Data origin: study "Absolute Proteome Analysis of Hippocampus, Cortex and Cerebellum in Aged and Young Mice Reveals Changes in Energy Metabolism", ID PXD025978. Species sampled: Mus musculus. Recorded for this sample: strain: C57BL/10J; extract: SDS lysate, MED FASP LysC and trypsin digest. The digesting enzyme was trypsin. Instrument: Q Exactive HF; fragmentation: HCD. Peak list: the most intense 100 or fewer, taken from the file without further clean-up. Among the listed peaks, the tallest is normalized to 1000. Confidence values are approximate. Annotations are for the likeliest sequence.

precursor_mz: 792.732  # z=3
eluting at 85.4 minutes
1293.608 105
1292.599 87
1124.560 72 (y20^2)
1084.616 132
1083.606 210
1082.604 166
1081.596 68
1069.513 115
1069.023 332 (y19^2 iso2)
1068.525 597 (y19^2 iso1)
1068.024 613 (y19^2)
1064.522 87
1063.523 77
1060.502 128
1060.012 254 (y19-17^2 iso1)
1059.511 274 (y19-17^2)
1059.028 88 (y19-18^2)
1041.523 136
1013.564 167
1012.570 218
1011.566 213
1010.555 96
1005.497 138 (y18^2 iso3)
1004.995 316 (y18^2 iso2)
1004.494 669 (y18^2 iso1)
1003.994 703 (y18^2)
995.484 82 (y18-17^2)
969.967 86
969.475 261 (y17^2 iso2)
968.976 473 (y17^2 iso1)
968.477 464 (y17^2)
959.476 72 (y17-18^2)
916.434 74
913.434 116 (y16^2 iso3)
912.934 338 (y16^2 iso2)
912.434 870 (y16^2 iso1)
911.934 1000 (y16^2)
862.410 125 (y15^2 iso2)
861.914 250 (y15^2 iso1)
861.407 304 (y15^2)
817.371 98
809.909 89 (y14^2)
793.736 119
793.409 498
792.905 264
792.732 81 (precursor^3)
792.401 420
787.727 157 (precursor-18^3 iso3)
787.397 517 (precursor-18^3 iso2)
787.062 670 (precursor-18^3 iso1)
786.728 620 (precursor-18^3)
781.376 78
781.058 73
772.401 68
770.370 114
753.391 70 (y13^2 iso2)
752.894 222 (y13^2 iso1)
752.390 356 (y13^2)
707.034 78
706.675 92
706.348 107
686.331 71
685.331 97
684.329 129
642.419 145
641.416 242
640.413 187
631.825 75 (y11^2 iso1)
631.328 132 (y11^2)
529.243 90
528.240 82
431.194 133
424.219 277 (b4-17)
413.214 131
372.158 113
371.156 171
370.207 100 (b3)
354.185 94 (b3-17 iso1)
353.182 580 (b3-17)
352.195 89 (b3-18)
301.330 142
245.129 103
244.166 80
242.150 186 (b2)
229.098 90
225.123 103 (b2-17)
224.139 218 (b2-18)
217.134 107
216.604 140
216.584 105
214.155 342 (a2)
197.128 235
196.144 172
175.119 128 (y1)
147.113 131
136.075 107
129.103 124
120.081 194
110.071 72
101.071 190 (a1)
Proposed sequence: QLQALTCDLESLRGTNESLER
Reliability: almost certain, 99%
Calculated mass: 2375.1751 Da
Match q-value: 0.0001
Source protein: Glial fibrillary acidic protein (Gfap, P03995)
Stretches of unproven order: L9-E10, S11-E20